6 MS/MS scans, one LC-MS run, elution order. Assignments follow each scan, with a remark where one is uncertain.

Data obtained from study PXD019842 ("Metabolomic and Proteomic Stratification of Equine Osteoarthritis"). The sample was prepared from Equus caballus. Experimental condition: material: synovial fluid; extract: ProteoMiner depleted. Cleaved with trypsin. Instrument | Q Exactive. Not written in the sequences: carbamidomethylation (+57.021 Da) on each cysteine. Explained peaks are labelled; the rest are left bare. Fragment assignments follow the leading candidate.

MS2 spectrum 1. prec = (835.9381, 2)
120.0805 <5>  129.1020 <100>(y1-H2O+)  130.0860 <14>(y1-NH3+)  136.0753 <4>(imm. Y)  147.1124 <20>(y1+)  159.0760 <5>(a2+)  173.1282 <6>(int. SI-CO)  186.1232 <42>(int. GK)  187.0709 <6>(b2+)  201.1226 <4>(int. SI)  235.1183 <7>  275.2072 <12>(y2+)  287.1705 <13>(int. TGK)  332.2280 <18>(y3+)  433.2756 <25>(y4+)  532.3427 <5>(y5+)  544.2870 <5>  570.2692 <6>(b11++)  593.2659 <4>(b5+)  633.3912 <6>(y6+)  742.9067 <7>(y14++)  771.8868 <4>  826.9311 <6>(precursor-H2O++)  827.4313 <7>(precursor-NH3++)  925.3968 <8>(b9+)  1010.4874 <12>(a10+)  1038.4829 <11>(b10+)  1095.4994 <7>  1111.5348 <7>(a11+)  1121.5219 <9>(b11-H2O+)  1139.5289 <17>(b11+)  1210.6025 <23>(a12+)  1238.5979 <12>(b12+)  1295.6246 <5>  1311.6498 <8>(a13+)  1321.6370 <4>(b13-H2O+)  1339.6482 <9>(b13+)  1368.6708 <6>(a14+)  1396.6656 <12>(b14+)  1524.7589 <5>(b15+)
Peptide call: GESYRGTSSITVTGKK (99%)
Mass error: -1.1 ppm

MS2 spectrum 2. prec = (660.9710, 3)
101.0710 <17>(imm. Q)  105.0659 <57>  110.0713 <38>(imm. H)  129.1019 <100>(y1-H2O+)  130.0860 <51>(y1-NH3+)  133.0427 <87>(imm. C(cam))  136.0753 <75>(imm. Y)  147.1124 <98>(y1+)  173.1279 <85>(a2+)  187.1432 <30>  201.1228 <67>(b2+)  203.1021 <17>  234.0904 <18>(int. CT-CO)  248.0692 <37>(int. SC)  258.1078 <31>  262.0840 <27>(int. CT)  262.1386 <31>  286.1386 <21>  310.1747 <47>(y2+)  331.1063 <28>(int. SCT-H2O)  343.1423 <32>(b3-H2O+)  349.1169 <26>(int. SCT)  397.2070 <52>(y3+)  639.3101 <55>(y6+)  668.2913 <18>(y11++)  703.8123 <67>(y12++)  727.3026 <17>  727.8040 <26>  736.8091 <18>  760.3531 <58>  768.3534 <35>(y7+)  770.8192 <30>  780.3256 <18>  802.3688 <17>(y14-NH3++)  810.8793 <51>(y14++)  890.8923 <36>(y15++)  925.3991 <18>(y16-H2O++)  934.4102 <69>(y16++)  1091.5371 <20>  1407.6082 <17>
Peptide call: ISCTIANRCHEGGQSYK (99%)
Mass error: -1.5 ppm

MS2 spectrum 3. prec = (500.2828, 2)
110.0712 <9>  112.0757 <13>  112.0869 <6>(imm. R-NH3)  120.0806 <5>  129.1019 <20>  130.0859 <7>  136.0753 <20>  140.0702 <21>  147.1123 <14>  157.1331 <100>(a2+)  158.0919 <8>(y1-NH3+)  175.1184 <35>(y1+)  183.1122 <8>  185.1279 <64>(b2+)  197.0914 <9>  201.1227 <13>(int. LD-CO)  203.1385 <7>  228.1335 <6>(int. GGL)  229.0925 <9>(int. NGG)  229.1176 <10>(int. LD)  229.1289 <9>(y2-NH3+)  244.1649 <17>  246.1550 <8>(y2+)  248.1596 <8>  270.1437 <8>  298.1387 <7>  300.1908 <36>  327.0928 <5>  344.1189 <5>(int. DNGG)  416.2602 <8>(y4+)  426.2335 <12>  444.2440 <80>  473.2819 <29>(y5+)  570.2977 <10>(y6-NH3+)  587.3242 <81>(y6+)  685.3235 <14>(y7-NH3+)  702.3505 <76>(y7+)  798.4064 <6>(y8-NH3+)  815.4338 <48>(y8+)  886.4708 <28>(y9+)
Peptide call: LALDNGGLAR (99%)
Mass error: +0.2 ppm

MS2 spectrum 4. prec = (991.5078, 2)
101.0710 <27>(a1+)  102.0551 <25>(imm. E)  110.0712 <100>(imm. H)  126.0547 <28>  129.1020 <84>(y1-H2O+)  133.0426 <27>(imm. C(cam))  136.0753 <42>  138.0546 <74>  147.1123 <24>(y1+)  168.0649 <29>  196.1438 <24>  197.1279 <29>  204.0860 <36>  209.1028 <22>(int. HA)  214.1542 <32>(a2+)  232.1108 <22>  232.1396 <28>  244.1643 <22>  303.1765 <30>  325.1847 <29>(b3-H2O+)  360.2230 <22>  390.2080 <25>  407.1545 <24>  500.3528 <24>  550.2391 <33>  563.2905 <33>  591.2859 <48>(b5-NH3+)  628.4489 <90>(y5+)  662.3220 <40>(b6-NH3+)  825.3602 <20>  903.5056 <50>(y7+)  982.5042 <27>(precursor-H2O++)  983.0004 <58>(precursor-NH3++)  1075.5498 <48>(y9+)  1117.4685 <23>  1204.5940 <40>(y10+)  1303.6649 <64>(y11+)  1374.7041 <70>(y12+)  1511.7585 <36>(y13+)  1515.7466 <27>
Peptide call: QLTQHAVEGDCDVRLLK (99%)
Mass error: -2.0 ppm

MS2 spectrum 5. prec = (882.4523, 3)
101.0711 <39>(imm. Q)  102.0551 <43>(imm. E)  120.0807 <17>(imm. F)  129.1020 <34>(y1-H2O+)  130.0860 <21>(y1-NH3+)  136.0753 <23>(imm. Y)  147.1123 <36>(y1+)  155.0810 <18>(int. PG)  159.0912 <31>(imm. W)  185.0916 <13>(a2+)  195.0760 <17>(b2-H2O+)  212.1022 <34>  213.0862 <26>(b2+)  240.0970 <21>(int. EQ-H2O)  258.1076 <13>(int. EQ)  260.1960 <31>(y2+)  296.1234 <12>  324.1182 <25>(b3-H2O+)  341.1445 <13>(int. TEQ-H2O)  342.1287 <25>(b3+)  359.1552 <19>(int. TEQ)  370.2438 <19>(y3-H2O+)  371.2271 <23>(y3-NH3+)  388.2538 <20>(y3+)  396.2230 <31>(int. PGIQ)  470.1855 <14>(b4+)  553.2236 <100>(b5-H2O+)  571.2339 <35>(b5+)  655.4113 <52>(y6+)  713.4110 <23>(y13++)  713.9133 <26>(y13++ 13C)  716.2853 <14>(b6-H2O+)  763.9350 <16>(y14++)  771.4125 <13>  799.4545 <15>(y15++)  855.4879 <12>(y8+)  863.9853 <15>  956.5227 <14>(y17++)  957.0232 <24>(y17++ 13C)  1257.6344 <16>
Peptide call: (pyro)-QTEQTYWQATPFRAVAEPGIQLK (99%)
Mass error: +2.5 ppm

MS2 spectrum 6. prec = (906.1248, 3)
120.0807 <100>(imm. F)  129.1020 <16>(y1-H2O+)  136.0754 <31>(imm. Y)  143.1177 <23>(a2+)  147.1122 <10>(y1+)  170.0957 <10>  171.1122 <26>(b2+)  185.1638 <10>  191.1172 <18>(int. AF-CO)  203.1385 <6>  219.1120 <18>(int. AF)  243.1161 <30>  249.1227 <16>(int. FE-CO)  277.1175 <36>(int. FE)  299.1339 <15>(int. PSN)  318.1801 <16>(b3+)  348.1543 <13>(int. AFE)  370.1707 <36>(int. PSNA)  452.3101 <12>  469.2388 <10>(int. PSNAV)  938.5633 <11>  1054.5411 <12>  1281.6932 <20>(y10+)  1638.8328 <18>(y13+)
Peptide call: VAFEYPSNAVEEVTQDNFRLLFK (60%)